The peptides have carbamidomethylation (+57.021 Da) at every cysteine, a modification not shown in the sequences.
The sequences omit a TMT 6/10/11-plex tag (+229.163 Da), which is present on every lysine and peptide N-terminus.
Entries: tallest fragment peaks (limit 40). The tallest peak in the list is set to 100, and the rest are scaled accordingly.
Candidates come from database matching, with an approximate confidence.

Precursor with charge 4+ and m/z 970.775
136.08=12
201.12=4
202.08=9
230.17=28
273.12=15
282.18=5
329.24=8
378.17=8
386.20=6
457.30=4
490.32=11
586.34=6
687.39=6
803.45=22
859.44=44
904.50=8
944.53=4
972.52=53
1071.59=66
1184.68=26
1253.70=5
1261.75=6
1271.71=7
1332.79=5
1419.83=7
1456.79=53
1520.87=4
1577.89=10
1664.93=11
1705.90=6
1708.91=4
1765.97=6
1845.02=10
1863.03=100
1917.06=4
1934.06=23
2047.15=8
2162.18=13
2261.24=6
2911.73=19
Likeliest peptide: VQETGDIVISNAYVDLAPTSGTSAKTPSEGGK (confidence 0.99)
Formula: C160[13C]12H282N39[15N]3O58 | Source protein: Peroxisomal multifunctional enzyme type 2 (HSD17B4, P51659) | Protein positions: 590-621 | Organism: Homo sapiens
Ions assigned: 136.08 -> Y immonium, 201.12 -> int(IS), 202.08 -> int(SN), 230.17 -> cleaved tag, 273.12 -> int(SNA), 282.18 -> int(LAP), 329.24 -> b1, 378.17 -> int(YVD), 386.20 -> int(ISNA), 457.30 -> b2, 490.32 -> y3, 586.34 -> b3, 687.39 -> b4, 803.45 -> y6, 859.44 -> b6, 904.50 -> y7, 944.53 -> a7, 972.52 -> b7, 1071.59 -> b8, 1184.68 -> b9, 1253.70 -> b10-H2O, 1261.75 -> y8, 1271.71 -> b10, 1332.79 -> y9, 1419.83 -> y10, 1456.79 -> b12, 1520.87 -> y11, 1577.89 -> y12, 1664.93 -> y13, 1765.97 -> y14, 1845.02 -> y15-H2O, 1863.03 -> y15, 1934.06 -> y16, 2047.15 -> y17, 2162.18 -> y18, 2261.24 -> y19

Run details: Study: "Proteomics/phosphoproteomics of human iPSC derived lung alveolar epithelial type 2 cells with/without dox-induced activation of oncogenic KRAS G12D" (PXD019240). Derived from Homo sapiens. Sample details: strain: iPSC line with NKX2-1 GFP and SFTPC tdTomato reporters; material: iPSC-derived alveolar epithelial type 2 cells; genotype: doxycycline-inducible KRAS G12D in AAVS1; extract: whole proteome; tmt mix: doxycycline vs vehicle. Peptides were generated by digestion with trypsin. Measurements were performed with Q Exactive HF-X as the instrument. Fragments with a clear isotope pattern were recalculated as singly charged ions.